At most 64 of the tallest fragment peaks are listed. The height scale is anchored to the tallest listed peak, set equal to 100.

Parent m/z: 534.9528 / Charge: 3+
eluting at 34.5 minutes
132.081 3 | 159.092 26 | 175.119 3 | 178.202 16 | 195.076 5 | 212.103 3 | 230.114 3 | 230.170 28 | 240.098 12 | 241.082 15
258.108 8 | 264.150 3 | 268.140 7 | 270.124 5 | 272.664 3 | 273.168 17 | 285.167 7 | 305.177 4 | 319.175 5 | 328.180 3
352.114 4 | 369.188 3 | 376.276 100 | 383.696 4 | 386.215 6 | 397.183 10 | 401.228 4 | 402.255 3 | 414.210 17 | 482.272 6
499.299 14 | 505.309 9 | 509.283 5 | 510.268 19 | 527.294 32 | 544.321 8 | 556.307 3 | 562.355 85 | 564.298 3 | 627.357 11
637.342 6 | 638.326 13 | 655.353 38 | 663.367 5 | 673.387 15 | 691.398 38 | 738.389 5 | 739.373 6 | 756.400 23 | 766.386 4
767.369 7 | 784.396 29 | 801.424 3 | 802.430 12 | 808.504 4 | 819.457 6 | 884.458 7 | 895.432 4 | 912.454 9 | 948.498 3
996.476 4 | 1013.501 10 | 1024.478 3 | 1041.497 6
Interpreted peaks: 159.092 is Imm-W | 230.114 is int(QE-CO) | 230.170 is tag ion | 240.098 is int(QE-H2O) | 258.108 is int(QE) | 264.150 is b4++ | 268.140 is b2-NH3 | 273.168 is y2-NH3++ | 285.167 is b2 | 319.175 is b5-H2O++ | 328.180 is b5++ | 376.276 is y1 | 383.696 is b6-H2O++ | 386.215 is a3 | 397.183 is b3-NH3 | 401.228 is y4-H2O++ | 414.210 is b3 | 499.299 is a4 | 509.283 is b4-H2O | 510.268 is b4-NH3 | 527.294 is b4 | 562.355 is y2 | 627.357 is a5 | 637.342 is b5-H2O | 638.326 is b5-NH3 | 655.353 is b5 | 673.387 is y3-H2O | 691.398 is y3 | 756.400 is a6 | 766.386 is b6-H2O | 767.369 is b6-NH3 | 784.396 is b6 | 802.430 is y4-NH3 | 819.457 is y4 | 884.458 is a7 | 895.432 is b7-NH3 | 912.454 is b7 | 948.498 is y5 | 1013.501 is a8 | 1024.478 is b8-NH3 | 1041.497 is b8
Match: QRELQEQEWK(+229.16)
Confidence in the match: 0.99
Other candidates: none
Modifications: a TMT 6/10/11-plex tag on K10; Formula: C67[13C]4H112N19[15N]O22; Theoretical neutral mass: 1601.8365 Da; Mass error: +0.1 ppm; Bond coverage: 8 of 9; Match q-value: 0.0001; Order not shown by the fragments: Q1-R2

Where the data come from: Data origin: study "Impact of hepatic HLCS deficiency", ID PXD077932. Sample species: Mus musculus. Sample conditions: run type: fraction series; material: liver; genotype: Hlcs floxed; time: 24 h fasted; tmt mix: eGFP-injected control and iCre-injected Hlcs liver knockout; fraction: 6. Enzymatic digestion was performed using trypsin. The peptide ions were fragmented by HCD; the mass spectrometer was Orbitrap Fusion Lumos.